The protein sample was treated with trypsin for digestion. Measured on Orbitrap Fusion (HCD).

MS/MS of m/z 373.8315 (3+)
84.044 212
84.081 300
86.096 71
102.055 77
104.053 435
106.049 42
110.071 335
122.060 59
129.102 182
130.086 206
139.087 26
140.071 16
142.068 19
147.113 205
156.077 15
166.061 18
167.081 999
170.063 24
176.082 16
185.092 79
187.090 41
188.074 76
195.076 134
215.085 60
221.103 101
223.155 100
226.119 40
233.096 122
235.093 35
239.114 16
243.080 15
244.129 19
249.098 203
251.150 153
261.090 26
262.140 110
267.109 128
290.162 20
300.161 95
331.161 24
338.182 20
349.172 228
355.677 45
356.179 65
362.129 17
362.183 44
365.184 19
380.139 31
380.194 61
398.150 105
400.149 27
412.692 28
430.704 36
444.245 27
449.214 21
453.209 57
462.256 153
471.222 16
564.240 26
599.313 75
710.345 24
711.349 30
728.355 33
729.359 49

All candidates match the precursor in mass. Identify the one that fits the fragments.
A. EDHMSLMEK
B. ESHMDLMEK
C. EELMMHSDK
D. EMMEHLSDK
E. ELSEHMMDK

Candidate D, EMMEHLSDK. Per candidate, the matched b and y ions number 1 for A, 1 for B, 3 for C, 8 for D and 2 for E.

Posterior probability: 99%
Marked peaks: 147.113 y1; 262.140 y2; 349.172 y3; 462.256 y4; 599.313 y5; 300.161 y5^2; 728.355 y6; 261.090 b2; 129.102 y1-18; 130.086 y1-17; 244.129 y2-18; 331.161 y3-18; 444.245 y4-18; 710.345 y6-18; 355.677 y6-18^2; 243.080 b2-18; 102.055 a1; 233.096 a2; 338.182 internal HLS; 362.183 internal EHL-18; 380.139 internal MEH-18; 380.194 internal EHL; 398.150 internal MEH; 453.209 internal HLSD; 84.044 imm E-18; 84.081 imm K-17; 86.096 imm L/I; 104.053 imm M; 110.071 imm H